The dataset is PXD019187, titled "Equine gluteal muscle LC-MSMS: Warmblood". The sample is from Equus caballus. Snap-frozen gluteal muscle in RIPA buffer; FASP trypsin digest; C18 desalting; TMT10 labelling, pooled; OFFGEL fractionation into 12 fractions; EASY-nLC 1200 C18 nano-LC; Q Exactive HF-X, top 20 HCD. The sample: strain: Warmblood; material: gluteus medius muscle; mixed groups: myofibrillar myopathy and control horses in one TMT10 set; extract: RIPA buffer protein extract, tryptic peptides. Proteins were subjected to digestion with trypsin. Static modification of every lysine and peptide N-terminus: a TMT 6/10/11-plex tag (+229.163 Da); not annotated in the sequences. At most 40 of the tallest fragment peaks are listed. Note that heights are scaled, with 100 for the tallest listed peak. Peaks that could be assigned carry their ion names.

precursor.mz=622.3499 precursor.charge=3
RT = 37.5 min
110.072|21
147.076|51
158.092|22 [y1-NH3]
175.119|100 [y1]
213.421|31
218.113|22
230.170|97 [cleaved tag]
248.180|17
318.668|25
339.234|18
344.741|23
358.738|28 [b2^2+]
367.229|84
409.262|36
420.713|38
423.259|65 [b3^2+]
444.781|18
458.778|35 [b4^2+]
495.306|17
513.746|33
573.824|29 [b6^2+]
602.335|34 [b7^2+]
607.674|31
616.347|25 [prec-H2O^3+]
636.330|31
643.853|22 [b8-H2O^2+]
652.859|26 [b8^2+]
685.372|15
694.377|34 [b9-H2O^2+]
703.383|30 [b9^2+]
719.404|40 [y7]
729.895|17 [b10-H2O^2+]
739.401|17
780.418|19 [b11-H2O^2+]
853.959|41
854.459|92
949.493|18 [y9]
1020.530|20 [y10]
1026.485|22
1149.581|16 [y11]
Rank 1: KEEATEGTTATLR, high
Chemical formula: C73[13C]8H139N19[15N]2O28; Matched intensity: 50%; Cleavages seen: 8 of 12